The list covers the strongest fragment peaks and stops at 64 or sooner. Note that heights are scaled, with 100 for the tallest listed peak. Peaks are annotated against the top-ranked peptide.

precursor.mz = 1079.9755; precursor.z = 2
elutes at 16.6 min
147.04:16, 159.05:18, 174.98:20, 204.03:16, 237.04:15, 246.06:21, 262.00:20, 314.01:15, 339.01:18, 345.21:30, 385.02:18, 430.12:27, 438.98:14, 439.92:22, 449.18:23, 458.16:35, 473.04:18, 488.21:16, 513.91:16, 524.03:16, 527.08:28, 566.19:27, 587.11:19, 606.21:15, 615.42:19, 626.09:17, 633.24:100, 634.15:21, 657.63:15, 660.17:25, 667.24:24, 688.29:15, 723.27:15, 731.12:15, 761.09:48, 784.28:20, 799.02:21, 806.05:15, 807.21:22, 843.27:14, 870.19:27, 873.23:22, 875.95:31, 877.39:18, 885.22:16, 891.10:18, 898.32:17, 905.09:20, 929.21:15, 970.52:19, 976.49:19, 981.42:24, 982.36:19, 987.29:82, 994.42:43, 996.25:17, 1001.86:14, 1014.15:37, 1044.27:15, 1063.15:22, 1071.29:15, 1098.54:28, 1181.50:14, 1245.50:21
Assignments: 147.04 y1 +K, 204.03 y2 +G, 449.18 y5 +SAS, 633.24 y7 +PS, 987.29 y10 +PEQ, 994.42 y20(2+), 458.16 b5, 660.17 b7 +SD, 1044.27 b11, 527.08 b6-H2O, 430.12 a5, 345.21 b4 or y4-NH3, 634.15 y7 13C
ID: DGDGLSDPASEQPEQPSSASGK (confident)
Modifications: none
Mass error: +3.1 ppm
Bonds covered: 9 of 21

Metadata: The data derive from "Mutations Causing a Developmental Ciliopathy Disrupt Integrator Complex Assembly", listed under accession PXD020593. Species in the dataset: Drosophila melanogaster and Homo sapiens. Experimental condition: strain: S2. The peptides result from digestion with trypsin. Instrument = Orbitrap Fusion. Fragment m/z values are accurate only to about 0.5.